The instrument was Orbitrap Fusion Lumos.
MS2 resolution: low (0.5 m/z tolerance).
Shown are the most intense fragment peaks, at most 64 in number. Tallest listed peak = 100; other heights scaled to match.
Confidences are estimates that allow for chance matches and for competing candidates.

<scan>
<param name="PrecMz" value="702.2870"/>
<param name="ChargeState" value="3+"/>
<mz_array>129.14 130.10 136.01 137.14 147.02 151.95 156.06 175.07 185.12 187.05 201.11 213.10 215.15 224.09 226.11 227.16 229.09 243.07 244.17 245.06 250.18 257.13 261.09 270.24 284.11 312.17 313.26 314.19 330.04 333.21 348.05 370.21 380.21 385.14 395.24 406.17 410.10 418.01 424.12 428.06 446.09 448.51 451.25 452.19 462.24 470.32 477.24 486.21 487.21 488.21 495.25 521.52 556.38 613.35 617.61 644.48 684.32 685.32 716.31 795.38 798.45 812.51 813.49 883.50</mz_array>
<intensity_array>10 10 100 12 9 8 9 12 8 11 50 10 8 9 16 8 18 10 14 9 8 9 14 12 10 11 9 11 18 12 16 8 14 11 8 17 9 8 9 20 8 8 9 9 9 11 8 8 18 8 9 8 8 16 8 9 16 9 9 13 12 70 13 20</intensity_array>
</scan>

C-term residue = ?
K (lysine).

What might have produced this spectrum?
* DLSSLEAMSEMEAGS[Phospho]PENK (confidence 98%)

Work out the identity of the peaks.
201.11: a2; 487.21: y4; 229.09: b2; 684.32: y7-H3PO4; 613.35: y6-H3PO4; 261.09: y2; 244.17: y4(2+) or y2-NH3; 795.38: y14(2+); 385.14: b4-H2O; 243.07: y2-H2O; 716.31: b7; 147.02: y1; 685.32: y7-H3PO4 isotope; 488.21: y4 isotope

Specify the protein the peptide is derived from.
Terminal uridylyltransferase 7 (Tut7, Q5BLK4), residues 158 to 176.

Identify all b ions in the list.
b2 and b7.

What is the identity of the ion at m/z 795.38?
The signal at m/z 795.38 is annotated y14(2+): the last 14 residues (EAMSEMEAGSPENK), charge 2+.

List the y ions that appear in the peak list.
y1, y2, y4 and y14.